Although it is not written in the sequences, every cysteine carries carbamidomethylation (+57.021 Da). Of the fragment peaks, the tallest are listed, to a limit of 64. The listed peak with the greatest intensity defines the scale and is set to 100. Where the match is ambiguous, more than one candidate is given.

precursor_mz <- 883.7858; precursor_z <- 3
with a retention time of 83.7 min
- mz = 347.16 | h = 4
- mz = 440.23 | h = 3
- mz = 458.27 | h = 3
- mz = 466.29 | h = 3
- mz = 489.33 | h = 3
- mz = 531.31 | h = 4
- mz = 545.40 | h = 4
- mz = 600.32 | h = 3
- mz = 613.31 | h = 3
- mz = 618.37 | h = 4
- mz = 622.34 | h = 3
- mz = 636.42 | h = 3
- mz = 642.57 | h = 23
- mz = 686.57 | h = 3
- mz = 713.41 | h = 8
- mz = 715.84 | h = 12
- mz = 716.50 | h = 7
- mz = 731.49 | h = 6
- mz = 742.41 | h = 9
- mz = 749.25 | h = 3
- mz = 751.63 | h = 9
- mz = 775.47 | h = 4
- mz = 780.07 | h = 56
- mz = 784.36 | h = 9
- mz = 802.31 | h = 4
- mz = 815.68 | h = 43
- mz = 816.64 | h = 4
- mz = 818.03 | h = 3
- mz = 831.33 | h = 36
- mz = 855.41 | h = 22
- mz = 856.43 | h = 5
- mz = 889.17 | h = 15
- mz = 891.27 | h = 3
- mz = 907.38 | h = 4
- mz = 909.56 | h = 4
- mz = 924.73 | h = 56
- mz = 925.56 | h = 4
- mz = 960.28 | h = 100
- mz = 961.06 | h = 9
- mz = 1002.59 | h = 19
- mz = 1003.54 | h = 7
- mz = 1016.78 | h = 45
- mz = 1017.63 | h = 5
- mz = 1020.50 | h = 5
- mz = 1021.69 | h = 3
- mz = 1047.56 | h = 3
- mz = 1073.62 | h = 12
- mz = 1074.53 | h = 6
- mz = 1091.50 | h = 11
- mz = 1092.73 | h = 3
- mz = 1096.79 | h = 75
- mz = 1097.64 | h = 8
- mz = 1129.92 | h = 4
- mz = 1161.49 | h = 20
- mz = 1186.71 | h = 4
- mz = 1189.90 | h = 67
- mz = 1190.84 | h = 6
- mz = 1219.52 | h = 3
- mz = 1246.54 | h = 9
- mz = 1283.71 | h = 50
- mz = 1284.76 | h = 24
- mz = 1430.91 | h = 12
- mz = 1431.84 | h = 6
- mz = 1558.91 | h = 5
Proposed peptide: SALGECLAAFAGAFPIAFLETHLDK
Confidence in the match: 99%
Other contenders: n/a
Backbone bonds with an ion: 17 of 24
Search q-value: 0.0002
Observed mass: 2648.336 Da
Stretches of unproven order: S1-A2, A9-F10, F18-L19, T21-K25
Peak assignments: 440.23: b5-H2O; 458.27: b5; 600.32: b6-H2O; 613.31: y5; 618.37: b6; 642.57: y11(2+); 713.41: b7-H2O; 715.84: y12(2+); 742.41: y6; 751.63: y13(2+); 780.07: y14(2+); 784.36: b8-H2O; 802.31: b8; 815.68: y15(2+); 831.33: y23(3+); 855.41: y7 or b9-H2O; 889.17: y16(2+) or b18-H2O(2+); 924.73: y17(2+); 960.28: y18(2+); 1002.59: y8; 1003.54: y8 iso1; 1016.78: y19(2+); 1020.50: b10; 1021.69: b10 iso1; 1073.62: y9; 1074.53: y9 iso1; 1091.50: b11; 1096.79: y20(2+); 1161.49: y21(2+); 1186.71: y10; 1189.90: y22(2+); 1219.52: b13; 1246.54: y23(2+); 1283.71: y11; 1284.76: y11 iso1; 1430.91: y12; 1431.84: y12 iso1; 1558.91: y14

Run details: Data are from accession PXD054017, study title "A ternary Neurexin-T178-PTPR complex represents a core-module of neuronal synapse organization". Organisms in this study: Mus musculus and Rattus norvegicus. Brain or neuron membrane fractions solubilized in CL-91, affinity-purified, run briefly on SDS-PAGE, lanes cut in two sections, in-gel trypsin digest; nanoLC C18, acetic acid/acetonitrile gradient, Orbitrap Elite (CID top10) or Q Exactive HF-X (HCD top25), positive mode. The sample: material: brain membrane fraction; treatment: affinity purification with anti-GBRG2; method: Orbitrap Elite, CID top10. The digesting enzyme was trypsin. Expect fragment mass errors of up to 0.5 m/z.